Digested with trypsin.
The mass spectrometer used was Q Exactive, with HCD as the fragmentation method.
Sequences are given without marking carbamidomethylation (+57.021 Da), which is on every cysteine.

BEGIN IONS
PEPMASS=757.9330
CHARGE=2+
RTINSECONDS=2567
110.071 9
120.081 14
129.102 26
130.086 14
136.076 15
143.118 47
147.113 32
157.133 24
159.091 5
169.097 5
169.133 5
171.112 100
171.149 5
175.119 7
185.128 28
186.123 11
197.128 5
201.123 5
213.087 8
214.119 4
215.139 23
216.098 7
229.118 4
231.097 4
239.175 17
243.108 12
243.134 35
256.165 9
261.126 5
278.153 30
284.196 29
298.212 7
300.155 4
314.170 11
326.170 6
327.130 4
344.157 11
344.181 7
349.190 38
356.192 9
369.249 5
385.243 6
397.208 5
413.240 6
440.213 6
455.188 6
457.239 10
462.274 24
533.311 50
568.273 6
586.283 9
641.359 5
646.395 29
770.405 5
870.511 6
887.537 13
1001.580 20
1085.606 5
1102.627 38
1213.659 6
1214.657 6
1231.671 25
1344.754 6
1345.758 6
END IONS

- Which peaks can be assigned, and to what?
  147.11: y1 +K, 278.15: y2 +M, 349.19: y3 +A, 462.27: y4 +L, 533.31: y5 +A, 646.40: y6 +I, 887.54: y8 +QL, 1001.58: y9 +N, 1102.63: y10 +T, 1231.67: y11 +E, 1344.75: y12 +L, 171.11: b2 +VA, 284.20: b3 +L, 413.24: b4 +E, 129.10: y1-18, 130.09: y1-17, 261.13: y2-17, 870.51: y8-17, 1085.61: y10-17, 1213.66: y11-18, 143.12: a2, 385.24: a4, 157.13: AL-28 internal, 185.13: AL internal, 213.09: ET-18 internal, 215.14: LE-28 internal, 216.10: TN internal, 231.10: ET internal, 243.11: NQ internal, 243.13: LE internal, 256.17: ALA internal, 298.21: LIA internal, 314.17: ALE internal, 326.17: LET-18 internal, 344.16: TNQ internal, 344.18: LET internal, 356.19: NQL internal, 369.25: IALA internal, 457.24: TNQL internal, 1214.66: y11-18 isotope, 1345.76: y12 isotope

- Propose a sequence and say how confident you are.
  VALETNQLIALAMK
Match confidence: 99%
Runners-up: none in contention

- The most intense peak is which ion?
  The ion at m/z 171.112 is b2, corresponding to the first 2 residues (VA), charge 1+.

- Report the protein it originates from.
  Pyruvate synthase subunit PorA (Pyruvate oxidoreductasealpha chain) (POR) (Pyruvic-ferredoxin oxidoreductase subunit alpha) (COPRO5265_1197, B5Y9Q8, Coprothermobacter proteolyticus), residues 3 to 16.

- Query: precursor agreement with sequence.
  Computed m/z 757.9342, giving -1.6 ppm error.

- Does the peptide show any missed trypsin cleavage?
  No, none.